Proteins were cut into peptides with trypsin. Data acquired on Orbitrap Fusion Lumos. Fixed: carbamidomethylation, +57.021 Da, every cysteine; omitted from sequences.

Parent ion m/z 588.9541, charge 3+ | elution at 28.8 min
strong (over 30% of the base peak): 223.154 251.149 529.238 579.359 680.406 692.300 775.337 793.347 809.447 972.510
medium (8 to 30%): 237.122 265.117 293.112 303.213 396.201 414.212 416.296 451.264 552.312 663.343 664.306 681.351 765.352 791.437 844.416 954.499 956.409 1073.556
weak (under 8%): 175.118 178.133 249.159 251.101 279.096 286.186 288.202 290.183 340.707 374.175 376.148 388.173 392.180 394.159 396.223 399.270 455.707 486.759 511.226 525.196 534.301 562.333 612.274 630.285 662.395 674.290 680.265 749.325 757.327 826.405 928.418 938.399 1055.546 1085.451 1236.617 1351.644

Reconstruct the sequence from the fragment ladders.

A precursor at m/z 588.9541 with charge 3+ means a neutral mass of 1763.840 Da.

y series read C-terminus first; origin at water plus a proton (19.018):
y2 303.213: +284.195 = a gap that may be K + R (this step gives no order)
y3 416.296: +113.083 = L/I
y4 579.359: +163.063 = Y
y5 680.406: +101.047 = T
y6 809.447: +129.041 = E
y7 972.510: +163.063 = Y
y8 1073.556: +101.046 = T
y9 1236.617: +163.061 = Y
y10 1351.644: +115.027 = D
Last y -> MH+ (whole peptide): 413.20 = a gap of unknown composition

b series, N-terminal end first, starting from the mass of a proton (1.007):
b2 251.149: +250.142 = a gap that may be H + L/I (this step gives no order)
b3 414.212: +163.063 = Y
b4 529.238: +115.026 = D
b5 692.300: +163.062 = Y
b6 793.347: +101.047 = T
b7 956.409: +163.062 = Y
b8 1085.451: +129.042 = E

Combined: <250.142>YDYTYETYL<284.195>. These steps give only the mass of each gap. L is written for L/I.

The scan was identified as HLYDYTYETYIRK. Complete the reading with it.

- HL: calculated 250.143, observed 250.142
- RK: calculated 284.196, observed 284.195
Whole peptide: calculated 1763.852 Da, measured 1763.840.

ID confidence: 99%
Marked peaks:
a(2) 223.154
int. YT-CO 237.122
int. YD-CO 251.101
b(2) 251.149
int. YT 265.117
int. YD 279.096
y(2)-NH3 286.186
y(4)++ 290.183
int. YE 293.112
y(2) 303.213
y(5)++ 340.707
int. TYE-H2O 376.148
b(6)-H2O++ 388.173
int. LYD 392.180
int. TYE 394.159
b(3)-H2O 396.201
y(6)-H2O++ 396.223
y(3)-NH3 399.270
b(3) 414.212
y(3) 416.296
y(7)++ 486.759
b(4)-H2O 511.226
b(4) 529.238
int. TYIR 534.301
y(4)-NH3 562.333
y(4) 579.359
y(5)-H2O 662.395
a(5) 664.306
b(5)-H2O 674.290
y(5) 680.406
b(5) 692.300
a(6) 765.352
b(6)-H2O 775.337
y(6)-H2O 791.437
b(6) 793.347
y(6) 809.447
a(7) 928.418
b(7)-H2O 938.399
y(7)-H2O 954.499
b(7) 956.409
y(7) 972.510
y(8)-H2O 1055.546
y(8) 1073.556
b(8) 1085.451
y(9) 1236.617
y(10) 1351.644